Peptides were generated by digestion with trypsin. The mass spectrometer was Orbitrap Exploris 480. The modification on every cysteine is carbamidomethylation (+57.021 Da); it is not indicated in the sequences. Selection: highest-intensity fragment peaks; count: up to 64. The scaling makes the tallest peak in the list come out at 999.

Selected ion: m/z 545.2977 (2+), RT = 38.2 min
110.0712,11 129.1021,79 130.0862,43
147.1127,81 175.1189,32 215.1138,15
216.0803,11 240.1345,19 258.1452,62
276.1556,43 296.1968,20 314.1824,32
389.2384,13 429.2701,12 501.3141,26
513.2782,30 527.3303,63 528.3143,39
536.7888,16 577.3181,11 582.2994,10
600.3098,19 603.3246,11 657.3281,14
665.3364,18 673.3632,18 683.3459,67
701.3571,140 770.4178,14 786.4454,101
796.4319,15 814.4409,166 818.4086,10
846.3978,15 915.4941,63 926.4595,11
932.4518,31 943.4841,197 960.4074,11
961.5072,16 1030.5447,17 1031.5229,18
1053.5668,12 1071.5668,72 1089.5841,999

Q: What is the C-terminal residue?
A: Lysine, written K.

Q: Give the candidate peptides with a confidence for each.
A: RGLGESTLEK
Chance of being right: 0.99

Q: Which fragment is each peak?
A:
1089.58: p
943.48: b9
814.44: b8
701.36: b7
786.45: a8
147.11: y1
129.10: y1-18
683.35: b7-18
915.49: a9
258.15: y2-18
130.09: y1-17
276.16: y2
513.28: b5
600.31: b6
673.36: a7
536.79: p-17^2+
796.43: b8-18
389.24: y3
577.32: y5
926.46: b9-17
582.30: b6-18